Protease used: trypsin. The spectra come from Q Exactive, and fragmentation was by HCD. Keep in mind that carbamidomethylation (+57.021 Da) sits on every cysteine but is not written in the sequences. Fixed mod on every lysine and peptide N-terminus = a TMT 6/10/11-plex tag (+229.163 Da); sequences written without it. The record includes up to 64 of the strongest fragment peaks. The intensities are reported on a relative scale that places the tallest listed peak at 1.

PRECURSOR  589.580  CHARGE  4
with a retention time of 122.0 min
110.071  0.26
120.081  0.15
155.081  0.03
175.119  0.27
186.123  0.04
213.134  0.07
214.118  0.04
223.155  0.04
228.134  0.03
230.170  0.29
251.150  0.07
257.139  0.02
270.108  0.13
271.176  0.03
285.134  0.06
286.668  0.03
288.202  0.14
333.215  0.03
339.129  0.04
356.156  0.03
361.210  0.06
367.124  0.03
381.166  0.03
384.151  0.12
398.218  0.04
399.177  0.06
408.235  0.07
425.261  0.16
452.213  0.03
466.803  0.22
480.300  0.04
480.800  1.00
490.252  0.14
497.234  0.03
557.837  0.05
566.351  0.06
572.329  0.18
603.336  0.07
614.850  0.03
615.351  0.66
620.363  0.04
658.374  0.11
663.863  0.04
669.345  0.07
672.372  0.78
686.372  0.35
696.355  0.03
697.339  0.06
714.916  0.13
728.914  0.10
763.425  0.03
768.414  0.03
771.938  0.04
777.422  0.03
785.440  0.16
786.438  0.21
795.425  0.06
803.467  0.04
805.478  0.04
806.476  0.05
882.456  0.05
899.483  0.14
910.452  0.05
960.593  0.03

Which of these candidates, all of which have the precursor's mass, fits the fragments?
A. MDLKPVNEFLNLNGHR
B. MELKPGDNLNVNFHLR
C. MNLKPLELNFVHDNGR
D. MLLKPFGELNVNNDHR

B (MELKPGDNLNVNFHLR).

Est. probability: 99%
Peak labels: 110.071 is imm. H | 120.081 is imm. F | 155.081 is PG internal | 175.119 is y1 | 186.123 is NV-CO internal | 213.134 is y3^2 | 214.118 is NV internal | 223.155 is HL-CO internal | 228.134 is NL internal | 230.170 is tag ion | 251.150 is HL internal | 257.139 is FH-CO internal | 270.108 is PGD internal | 271.176 is y2-NH3 | 285.134 is FH internal | 286.668 is y4^2 | 288.202 is y2 | 333.215 is a1 | 361.210 is b1 | 384.151 is PGDN internal | 398.218 is FHL internal | 399.177 is NFH internal | 408.235 is y3-NH3 | 425.261 is y3 | 480.800 is b4^2 | 490.252 is b2 | 497.234 is PGDNL internal | 557.837 is b6^2 | 572.329 is y4 | 603.336 is b3 | 615.351 is b7^2 | 663.863 is b8-NH3^2 | 669.345 is y5-NH3 | 672.372 is b8^2 | 686.372 is y5 | 728.914 is b9^2 | 768.414 is y6-NH3 | 777.422 is b10-NH3^2 | 785.440 is y6 | 882.456 is y7-NH3 | 899.483 is y7 | 960.593 is b4